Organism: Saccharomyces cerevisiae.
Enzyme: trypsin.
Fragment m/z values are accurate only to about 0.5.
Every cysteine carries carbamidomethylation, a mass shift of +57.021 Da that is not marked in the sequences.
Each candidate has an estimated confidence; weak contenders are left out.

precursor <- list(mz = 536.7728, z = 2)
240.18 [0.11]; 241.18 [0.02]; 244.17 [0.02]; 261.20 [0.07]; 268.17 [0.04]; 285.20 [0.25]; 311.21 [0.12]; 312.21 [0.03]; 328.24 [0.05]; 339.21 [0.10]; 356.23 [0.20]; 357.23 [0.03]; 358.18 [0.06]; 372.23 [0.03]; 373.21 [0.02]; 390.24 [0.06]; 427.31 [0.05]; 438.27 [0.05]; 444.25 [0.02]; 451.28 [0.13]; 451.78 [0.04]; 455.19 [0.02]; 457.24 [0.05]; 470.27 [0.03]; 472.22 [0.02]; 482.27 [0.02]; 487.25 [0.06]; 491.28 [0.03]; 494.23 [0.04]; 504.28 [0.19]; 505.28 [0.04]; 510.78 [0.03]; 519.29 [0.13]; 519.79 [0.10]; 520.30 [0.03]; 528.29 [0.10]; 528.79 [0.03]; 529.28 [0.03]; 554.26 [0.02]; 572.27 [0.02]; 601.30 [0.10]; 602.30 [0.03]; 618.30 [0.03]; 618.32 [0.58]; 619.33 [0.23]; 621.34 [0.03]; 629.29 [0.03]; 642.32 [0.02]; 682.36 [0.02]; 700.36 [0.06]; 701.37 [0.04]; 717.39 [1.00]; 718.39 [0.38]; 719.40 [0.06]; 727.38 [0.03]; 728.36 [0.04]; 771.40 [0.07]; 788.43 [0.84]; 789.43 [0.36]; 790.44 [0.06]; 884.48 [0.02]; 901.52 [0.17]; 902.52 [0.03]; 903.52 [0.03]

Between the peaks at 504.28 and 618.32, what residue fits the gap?
A residue mass of 114.04, that of asparagine (N), matches the observed gap of 114.04.

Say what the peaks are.
261.20  y2+
390.24  y3+
504.28  y4+
618.32  y5+
717.39  y6+
788.43  y7+
901.52  y8+
451.28  y8++
285.20  b3+
356.23  b4+
244.17  y2-NH3+
372.23  y3-H2O+
487.25  y4-NH3+
601.30  y5-NH3+
700.36  y6-NH3+
771.40  y7-NH3+
884.48  y8-NH3+
268.17  b3-NH3+
339.21  b4-NH3+
438.27  b5-NH3+
328.24  a4+
427.31  a5+
357.23  b4+ isotope
505.28  y4+ isotope
602.30  y5-NH3+ isotope
619.33  y5+ isotope
718.39  y6+ isotope
789.43  y7+ isotope
902.52  y8+ isotope

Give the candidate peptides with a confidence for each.
#1 GNLAVNNENK	99%

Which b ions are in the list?
b3 and b4.

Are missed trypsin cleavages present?
Zero.

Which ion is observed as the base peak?
m/z 717.39 is assigned as y6+, that is, the last 6 residues (VNNENK), charge 1+.

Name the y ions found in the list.
y2, y3, y4, y5, y6, y7 and y8.